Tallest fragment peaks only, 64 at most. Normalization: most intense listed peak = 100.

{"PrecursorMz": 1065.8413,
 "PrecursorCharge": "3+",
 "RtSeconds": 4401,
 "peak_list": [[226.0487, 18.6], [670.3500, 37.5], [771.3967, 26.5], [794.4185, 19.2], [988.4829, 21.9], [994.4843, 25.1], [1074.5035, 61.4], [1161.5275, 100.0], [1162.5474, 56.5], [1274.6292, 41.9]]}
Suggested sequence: VSWENPSPEKPSAPESAQLSSSETPEATPR 0.60
Fragment matches:
1161.53,y11
1074.50,y10
1274.63,y12
670.35,y6
771.40,y7

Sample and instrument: Species: Mus musculus. Enzymatic digestion was performed using trypsin. Measured on Orbitrap Exploris 480 (HCD).